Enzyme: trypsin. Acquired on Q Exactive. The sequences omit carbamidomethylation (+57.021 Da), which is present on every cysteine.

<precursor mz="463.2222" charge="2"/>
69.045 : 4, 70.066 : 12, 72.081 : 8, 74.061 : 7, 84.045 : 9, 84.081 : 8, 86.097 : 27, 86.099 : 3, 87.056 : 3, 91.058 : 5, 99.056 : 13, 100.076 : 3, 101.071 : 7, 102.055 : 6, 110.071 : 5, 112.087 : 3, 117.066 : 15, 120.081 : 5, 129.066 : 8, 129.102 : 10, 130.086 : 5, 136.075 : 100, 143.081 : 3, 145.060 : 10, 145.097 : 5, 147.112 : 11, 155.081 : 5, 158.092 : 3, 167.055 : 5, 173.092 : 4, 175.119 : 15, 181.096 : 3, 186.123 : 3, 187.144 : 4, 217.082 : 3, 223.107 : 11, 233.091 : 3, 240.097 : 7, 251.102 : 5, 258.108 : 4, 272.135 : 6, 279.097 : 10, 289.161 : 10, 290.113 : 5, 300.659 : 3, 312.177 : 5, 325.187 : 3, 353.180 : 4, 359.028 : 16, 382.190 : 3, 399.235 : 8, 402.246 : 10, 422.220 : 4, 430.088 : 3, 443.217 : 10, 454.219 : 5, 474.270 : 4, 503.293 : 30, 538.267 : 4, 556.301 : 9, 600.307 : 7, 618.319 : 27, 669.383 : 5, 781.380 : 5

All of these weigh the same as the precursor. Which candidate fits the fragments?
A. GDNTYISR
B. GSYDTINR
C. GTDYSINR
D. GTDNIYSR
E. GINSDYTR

B, peptide GSYDTINR. The number of matched b and y ions is 1 for A, 7 for B, 3 for C, 1 for D and 1 for E.

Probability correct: 99%
Annotated peaks: 74.06 imm T; 86.10 imm L/I; 87.06 imm N; 112.09 imm R-NH3; 117.07 a2; 136.08 imm Y; 145.06 b2; 158.09 y1-NH3; 175.12 y1; 217.08 int DT; 223.11 int SY-CO; 233.09 int SY-H2O; 251.10 int SY; 272.14 y2-NH3; 279.10 int YD; 289.16 y2; 290.11 b3-H2O; 300.66 y5-H2O²⁺; 382.19 y6-H2O²⁺; 402.25 y3; 454.22 precursor-H2O²⁺; 503.29 y4; 600.31 y5-H2O; 618.32 y5; 781.38 y6